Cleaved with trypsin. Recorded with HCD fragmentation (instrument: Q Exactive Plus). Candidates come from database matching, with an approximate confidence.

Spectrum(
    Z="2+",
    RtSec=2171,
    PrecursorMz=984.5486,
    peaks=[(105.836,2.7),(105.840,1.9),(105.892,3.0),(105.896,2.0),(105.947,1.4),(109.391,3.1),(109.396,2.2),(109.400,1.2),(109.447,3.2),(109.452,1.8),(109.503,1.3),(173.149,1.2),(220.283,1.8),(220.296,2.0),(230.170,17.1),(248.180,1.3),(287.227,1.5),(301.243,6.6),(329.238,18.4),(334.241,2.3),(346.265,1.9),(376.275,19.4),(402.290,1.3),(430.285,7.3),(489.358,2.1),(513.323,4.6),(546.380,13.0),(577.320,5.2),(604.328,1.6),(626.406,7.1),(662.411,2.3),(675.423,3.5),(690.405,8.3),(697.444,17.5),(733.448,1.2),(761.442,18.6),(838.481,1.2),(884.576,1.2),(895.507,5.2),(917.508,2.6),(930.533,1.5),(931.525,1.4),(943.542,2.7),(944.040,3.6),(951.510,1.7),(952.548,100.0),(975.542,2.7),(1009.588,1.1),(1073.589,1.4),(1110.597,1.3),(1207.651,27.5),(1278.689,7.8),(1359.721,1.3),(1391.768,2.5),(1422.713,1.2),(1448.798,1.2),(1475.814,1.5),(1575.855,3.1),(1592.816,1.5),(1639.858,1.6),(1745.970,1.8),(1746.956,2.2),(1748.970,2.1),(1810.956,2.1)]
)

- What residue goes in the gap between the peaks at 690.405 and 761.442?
  Peak-to-peak difference 71.037; matches alanine (A), residue mass 71.037.

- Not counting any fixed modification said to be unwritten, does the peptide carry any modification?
  Yes, report a TMT 6/10/11-plex tag on the N-terminus, oxidation on M3 and a TMT 6/10/11-plex tag on K14.

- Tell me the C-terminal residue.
  It is lysine (K).

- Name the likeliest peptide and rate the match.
  #1 [TMT6plex]-VTM[Oxidation]LAPSQGYEGIK[TMT6plex] (high)

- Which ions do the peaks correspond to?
  230.170 (cleaved tag) | 301.243 (a1) | 329.238 (b1) | 376.275 (y1) | 402.290 (a2) | 430.285 (b2) | 489.358 (y2) | 513.323 (b3-CH4SO) | 546.380 (y3) | 577.320 (b3) | 604.328 (y9²⁺) | 626.406 (b4-CH4SO) | 662.411 (a4) | 675.423 (y4) | 690.405 (b4) | 697.444 (b5-CH4SO) | 733.448 (a5) | 761.442 (b5) | 838.481 (y5) | 895.507 (y6) | 952.548 (p-CH4SO²⁺) | 975.542 (p-H2O²⁺) | 1009.588 (b8-CH4SO) | 1073.589 (b8) | 1110.597 (y8) | 1207.651 (y9) | 1278.689 (y10) | 1391.768 (y11) | 1422.713 (b11) | 1575.855 (y13-CH4SO) | 1592.816 (b13) | 1639.858 (y13)